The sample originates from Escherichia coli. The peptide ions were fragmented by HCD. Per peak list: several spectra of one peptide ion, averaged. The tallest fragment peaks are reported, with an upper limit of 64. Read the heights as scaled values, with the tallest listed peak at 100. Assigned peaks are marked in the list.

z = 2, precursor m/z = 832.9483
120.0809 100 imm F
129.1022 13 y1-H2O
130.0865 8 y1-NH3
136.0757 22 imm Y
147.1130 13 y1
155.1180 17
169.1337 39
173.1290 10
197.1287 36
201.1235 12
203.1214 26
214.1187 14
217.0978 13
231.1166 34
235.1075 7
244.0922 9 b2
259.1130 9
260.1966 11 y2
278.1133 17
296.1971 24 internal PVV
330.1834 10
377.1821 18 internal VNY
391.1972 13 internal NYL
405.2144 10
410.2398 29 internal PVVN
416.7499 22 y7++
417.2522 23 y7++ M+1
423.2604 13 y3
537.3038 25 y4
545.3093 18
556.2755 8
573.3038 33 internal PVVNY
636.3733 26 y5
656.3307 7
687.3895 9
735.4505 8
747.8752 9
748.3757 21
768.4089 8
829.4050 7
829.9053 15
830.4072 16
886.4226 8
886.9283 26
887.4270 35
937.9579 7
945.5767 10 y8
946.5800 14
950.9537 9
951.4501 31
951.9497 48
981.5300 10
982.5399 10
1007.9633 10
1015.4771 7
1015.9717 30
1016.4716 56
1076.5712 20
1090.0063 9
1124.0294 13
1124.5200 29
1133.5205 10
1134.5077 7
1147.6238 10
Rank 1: NEEFSLLPVVNYLK
Match probability: 0.99
Modifications: none | Chemical formula: C78H121N17O23 | From protein: Phosphoglycerate kinase (pgk, P0A799) | Protein positions: 69-82 | Protein's organism: Escherichia coli